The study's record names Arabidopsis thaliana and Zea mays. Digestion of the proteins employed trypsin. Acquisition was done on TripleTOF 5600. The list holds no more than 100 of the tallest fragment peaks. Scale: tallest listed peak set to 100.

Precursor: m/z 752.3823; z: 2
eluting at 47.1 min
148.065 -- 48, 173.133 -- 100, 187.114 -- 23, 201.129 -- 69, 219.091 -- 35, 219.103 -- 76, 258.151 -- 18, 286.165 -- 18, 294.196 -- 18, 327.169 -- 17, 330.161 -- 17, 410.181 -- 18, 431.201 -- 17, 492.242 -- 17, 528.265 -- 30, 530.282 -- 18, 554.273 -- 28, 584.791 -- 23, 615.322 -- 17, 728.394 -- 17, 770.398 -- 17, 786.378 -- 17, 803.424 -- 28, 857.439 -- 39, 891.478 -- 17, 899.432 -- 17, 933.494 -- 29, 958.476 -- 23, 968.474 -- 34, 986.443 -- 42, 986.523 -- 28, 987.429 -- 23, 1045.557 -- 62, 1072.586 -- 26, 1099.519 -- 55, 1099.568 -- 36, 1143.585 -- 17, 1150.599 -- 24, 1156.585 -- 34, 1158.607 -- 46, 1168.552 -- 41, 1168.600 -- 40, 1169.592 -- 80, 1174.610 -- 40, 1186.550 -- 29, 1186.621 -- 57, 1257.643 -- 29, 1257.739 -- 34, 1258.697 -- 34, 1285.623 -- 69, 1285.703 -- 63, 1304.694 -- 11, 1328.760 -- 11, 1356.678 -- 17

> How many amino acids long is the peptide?
13 residues long.

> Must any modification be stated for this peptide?
No modifications to list.

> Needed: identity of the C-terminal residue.
Glutamate, written E.

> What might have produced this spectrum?
  SLEEIERELSVAE (99%)

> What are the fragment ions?
- 148.07: y1
- 219.10: y2
- 803.42: y7
- 1045.56: y9
- 1174.61: y10
- 201.13: b2
- 330.16: b3
- 857.44: b7
- 986.44: b8
- 1099.57: b9
- 1186.62: b10
- 1285.70: b11
- 1356.68: b12
- 786.38: y7-NH3
- 1156.59: y10-H2O
- 1285.62: y11-H2O
- 554.27: b5-H2O
- 968.47: b8-H2O
- 1168.60: b10-H2O
- 1169.59: b10-NH3
- 584.79: b10-H2O(2+)
- 173.13: a2
- 958.48: a8
- 1158.61: a10
- 258.15: SVA internal